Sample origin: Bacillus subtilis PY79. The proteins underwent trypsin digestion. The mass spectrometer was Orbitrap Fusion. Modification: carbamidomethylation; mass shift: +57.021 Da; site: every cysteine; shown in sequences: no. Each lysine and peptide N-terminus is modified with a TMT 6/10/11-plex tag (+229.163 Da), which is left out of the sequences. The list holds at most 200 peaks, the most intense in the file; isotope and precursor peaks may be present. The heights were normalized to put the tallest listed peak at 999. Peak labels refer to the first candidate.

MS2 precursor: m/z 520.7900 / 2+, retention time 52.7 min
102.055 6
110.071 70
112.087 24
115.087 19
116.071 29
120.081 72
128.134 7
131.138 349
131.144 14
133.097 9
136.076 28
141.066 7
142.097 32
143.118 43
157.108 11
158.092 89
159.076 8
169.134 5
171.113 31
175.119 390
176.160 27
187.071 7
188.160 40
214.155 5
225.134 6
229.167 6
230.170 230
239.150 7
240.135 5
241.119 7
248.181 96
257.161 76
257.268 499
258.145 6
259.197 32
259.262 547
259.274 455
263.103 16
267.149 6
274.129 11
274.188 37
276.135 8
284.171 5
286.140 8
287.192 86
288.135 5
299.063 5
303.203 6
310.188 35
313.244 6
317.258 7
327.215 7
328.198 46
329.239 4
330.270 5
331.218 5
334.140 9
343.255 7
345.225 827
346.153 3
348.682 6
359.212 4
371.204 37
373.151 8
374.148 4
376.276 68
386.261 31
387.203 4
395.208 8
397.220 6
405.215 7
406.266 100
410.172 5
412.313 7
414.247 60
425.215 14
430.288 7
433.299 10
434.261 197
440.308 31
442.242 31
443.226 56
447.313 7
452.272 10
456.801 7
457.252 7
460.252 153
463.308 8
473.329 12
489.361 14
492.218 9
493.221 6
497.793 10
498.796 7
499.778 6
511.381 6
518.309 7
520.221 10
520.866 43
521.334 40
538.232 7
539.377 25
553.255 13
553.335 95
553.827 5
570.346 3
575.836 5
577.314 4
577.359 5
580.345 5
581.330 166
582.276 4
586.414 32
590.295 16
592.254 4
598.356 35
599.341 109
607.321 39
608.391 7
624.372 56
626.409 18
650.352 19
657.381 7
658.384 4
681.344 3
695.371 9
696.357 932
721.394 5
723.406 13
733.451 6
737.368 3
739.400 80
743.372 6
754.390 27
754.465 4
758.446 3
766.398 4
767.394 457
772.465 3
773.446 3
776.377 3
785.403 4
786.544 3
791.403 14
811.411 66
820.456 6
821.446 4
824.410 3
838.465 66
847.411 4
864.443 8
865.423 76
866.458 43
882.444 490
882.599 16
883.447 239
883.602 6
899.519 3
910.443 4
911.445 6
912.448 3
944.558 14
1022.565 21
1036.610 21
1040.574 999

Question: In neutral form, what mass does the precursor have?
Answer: The m/z less the proton mass (1.00728), all multiplied by 2, is 1039.565 Da.

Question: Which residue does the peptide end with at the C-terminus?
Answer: R (arginine).

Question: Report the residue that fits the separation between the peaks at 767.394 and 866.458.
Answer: The distance between the peaks is 99.064, which fits the residue mass of valine (V), 99.068.

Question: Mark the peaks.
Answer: 175.12 = y1 | 274.19 = y2 | 345.23 = y3 | 460.25 = y4 | 607.32 = y5 | 754.39 = y6 | 287.19 = b1 | 434.26 = b2 | 581.33 = b3 | 696.36 = b4 | 767.39 = b5 | 866.46 = b6 | 157.11 = y1-H2O | 158.09 = y1-NH3 | 257.16 = y2-NH3 | 327.22 = y3-H2O | 328.20 = y3-NH3 | 442.24 = y4-H2O | 443.23 = y4-NH3 | 590.30 = y5-NH3 | 737.37 = y6-NH3 | 259.20 = a1 | 406.27 = a2 | 553.34 = a3 | 739.40 = a5 | 838.47 = a6 | 1040.57 = prec | 143.12 = internal AV-CO | 159.08 = internal N[Deamidated]A-CO | 171.11 = internal AV | 187.07 = internal N[Deamidated]A | 263.10 = internal FN[Deamidated] | 286.14 = internal N[Deamidated]AV | 334.14 = internal FN[Deamidated]A | 410.17 = internal FFN[Deamidated] | 112.09 = imm R-NH3 | 120.08 = imm F | 230.17 = intact tag | 128.13 = reporter ion | 131.14 = reporter ion | 131.14 = reporter ion

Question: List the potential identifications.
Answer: GFFN[Deamidated]AVR, probability 99%

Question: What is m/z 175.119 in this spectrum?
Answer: m/z 175.119: y1, the last residue (R), charge 1+.

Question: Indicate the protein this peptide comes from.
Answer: Alanine racemase 1 (alr1, P10725), residues 214 to 220.

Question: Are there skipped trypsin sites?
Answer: No.

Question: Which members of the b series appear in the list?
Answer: b1, b2, b3, b4, b5 and b6.